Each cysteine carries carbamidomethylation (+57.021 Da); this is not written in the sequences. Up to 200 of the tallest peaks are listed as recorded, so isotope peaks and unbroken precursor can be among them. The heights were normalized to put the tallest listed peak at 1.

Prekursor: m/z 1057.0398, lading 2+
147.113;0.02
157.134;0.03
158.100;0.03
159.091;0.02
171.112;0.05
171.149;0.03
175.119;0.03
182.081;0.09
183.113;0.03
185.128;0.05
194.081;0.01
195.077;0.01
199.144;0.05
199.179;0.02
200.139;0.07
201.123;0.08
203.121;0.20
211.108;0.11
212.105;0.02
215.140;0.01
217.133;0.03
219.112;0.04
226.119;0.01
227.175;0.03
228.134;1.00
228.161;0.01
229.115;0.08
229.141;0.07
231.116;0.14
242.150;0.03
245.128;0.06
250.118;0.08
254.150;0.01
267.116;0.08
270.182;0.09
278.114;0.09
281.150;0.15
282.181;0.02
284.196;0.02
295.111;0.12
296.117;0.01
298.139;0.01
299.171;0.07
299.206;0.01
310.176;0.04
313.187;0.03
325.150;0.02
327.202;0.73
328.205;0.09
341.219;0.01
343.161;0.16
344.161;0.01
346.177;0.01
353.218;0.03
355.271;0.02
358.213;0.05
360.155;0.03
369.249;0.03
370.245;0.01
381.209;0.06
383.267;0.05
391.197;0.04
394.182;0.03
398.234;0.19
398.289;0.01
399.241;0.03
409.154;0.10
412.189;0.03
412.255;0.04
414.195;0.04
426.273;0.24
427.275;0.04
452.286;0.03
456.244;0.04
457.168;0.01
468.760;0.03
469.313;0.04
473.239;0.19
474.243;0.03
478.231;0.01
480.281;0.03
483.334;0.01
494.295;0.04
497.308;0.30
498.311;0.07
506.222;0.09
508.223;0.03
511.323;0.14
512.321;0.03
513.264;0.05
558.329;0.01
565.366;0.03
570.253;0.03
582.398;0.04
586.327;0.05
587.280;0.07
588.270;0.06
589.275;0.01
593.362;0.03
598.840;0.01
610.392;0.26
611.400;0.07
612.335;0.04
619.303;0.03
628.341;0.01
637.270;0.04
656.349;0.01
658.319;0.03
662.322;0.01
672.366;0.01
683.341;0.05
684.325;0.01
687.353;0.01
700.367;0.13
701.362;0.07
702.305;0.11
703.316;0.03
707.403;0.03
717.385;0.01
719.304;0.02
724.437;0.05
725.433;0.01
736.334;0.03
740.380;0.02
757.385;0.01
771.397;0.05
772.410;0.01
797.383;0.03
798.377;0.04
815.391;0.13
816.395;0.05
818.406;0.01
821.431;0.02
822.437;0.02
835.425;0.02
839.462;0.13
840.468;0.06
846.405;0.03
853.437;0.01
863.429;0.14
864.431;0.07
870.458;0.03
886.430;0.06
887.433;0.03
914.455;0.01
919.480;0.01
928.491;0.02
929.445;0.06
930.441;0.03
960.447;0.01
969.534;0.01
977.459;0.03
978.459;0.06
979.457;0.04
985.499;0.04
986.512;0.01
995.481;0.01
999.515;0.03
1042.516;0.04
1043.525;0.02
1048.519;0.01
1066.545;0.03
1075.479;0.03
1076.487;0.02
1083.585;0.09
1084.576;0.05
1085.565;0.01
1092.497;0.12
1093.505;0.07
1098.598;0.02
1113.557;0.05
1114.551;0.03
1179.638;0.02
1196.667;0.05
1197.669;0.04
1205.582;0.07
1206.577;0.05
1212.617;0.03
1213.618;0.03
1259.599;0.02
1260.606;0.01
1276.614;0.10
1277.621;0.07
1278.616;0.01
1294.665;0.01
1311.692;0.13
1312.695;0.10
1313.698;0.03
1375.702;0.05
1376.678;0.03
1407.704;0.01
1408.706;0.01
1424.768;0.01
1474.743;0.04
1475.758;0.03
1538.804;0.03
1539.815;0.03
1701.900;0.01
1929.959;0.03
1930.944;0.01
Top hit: VQVVAINDPFIDLNYMVY (confidence 99%)
Theoretical neutral mass: 2112.0602 Da
Matched intensity: 58%
Bonds covered: 14 of 17
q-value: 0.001
Specificity: one end was not made by the enzyme
Residues whose order the peaks leave open: V1-Q2, P9-F10, N14-Y15
Ions assigned:
182.081	y1 +Y
281.150	y2 +V
412.189	y3 +M
228.134	b2 +VQ
327.202	b3 +V
426.273	b4 +V
497.308	b5 +A
610.392	b6 +I
724.437	b7 +N
839.462	b8 +D
1083.585	b10 +PF
1196.667	b11 +I
1311.692	b12 +D
1424.768	b13 +L
394.182	y3-H2O
211.108	b2-NH3
310.176	b3-NH3
480.281	b5-NH3
593.362	b6-NH3
707.403	b7-NH3
919.480	b9-NH3
1179.638	b11-NH3
1294.665	b12-NH3
200.139	a2
299.206	a3
469.313	a5
582.398	a6
1048.519	parent-NH3++
157.134	AI-CO internal
171.112	VA internal
171.149	VV-CO internal
185.128	AI internal
199.144	VV internal
203.121	MV-CO internal
217.133	PF-CO internal
231.116	MV internal
245.128	PF internal
250.118	NY-CO internal
267.116	YM-CO internal
270.182	VVA internal
278.114	NY internal
284.196	VAI internal
295.111	YM internal
299.171	AIN internal
343.161	IND internal
358.213	PFI internal
360.155	DPF internal
383.267	VVAI internal
391.197	LNY internal
409.154	NYM internal
414.195	AIND internal
456.244	IDLN internal
473.239	DPFI internal
506.222	DLNY internal
508.223	NYMV internal
586.327	PFIDL internal
700.367	PFIDLN internal
296.117	YM internal iso1
328.205	b3 iso1
344.161	IND internal iso1
427.275	b4 iso1
474.243	DPFI internal iso1
498.311	b5 iso1
611.400	b6 iso1
840.468	b8 iso1
1197.669	b11 iso1
1312.695	b12 iso1
1313.698	b12 iso2

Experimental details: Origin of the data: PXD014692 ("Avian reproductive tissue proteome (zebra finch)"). Sample: Taeniopygia guttata. The study characterises the germline-restricted chromosome (GRC) of the zebra finch and tests whether GRC-linked gene paralogs are translated. Testes from seven males and ovaries from two females were analysed by gel-fractionated shotgun proteomics, searching for peptides specific to GRC-linked versus autosomal paralogs. Sample conditions: run type: fraction series; extract: RIPA buffer protein extract, SDS-PAGE in-gel tryptic digest. Digestion of the proteins employed trypsin. Mass spectrometer Q Exactive, fragmentation HCD.